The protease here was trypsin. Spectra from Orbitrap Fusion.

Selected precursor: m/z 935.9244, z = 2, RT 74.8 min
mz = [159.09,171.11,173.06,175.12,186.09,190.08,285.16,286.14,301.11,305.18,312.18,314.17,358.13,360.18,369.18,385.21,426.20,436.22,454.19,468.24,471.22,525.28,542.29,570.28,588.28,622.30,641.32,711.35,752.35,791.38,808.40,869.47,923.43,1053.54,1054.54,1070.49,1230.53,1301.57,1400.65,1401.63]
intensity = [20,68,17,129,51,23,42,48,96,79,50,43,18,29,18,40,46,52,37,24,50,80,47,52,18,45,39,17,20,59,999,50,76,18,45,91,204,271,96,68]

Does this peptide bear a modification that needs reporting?
Yes. Reportable: carbamidomethylation on C8.

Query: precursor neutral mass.
1869.834 Da = 2 × (m/z − 1.00728).

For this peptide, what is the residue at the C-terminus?
Arginine (R).

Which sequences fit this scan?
{"GLDGQVAC(cam)FDPGENVHR": 0.99}

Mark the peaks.
175.12 y1
312.18 y2
525.28 y4
711.35 y6
808.40 y7
923.43 y8
1070.49 y9
1230.53 y10
1301.57 y11
1400.65 y12
171.11 b2
286.14 b3
471.22 b5
570.28 b6
641.32 b7
791.38 y7-NH3
454.19 b5-NH3
542.29 a6
173.06 int DG
186.09 int GQ
285.16 int GQV
301.11 int DGQ

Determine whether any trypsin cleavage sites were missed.
None were missed.

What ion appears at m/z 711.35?
The annotation at m/z 711.35 is y6, which stands for the last 6 residues (GENVHR), charge 1+.

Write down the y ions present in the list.
y1, y2, y4, y6, y7, y8, y9, y10, y11 and y12.

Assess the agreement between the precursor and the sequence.
Expected m/z 935.9287; deviation -4.6 ppm.